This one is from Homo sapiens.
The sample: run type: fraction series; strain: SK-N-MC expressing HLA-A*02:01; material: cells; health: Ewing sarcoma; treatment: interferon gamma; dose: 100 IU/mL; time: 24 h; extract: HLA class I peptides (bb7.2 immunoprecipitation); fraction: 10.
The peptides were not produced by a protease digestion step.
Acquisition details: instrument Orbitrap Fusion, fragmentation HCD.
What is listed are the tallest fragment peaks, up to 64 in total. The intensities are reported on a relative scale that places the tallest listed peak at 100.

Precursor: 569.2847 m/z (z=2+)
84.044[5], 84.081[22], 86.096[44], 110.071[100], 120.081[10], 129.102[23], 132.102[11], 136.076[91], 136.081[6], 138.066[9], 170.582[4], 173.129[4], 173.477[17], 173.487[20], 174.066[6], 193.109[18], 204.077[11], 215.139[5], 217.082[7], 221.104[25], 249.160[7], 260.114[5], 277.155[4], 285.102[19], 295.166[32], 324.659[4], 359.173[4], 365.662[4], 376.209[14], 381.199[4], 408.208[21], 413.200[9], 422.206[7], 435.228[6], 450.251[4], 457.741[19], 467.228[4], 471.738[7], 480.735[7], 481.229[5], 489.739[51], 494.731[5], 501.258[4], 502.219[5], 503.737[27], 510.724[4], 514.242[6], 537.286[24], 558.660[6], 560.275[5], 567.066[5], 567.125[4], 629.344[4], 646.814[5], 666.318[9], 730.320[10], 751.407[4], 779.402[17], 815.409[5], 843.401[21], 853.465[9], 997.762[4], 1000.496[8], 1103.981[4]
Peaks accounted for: 132.102 y1 +L, 295.166 y2 +Y, 537.286 y4 +EL, 853.465 y7 +TKS, 1000.496 y8 +M(+15.99), 285.102 b2 +HM(+15.99), 514.242 b4 +TK, 730.320 b6 +SE, 365.662 b6++, 843.401 b7 +L, 422.206 b7++, 503.737 b8++ +Y, 277.155 y2-H2O, 221.104 b2-CH4SO, 666.318 b6-CH4SO, 779.402 b7-CH4SO, 413.200 b7-H2O++, 494.731 b8-H2O++, 815.409 a7, 560.275 prec-H2O++, 217.082 internal SE, 84.044 E-H2O immonium, 84.081 K-NH3 immonium, 86.096 L/I immonium, 110.071 H immonium, 136.076 Y immonium
Likeliest peptide: HM(+15.99)TKSELYL (high)
Modifications: oxidation on M2; Mass error: +1.1 ppm; Bonds covered: 7 of 8; Taxon: Homo sapiens; Stretches of unproven order: T3-K4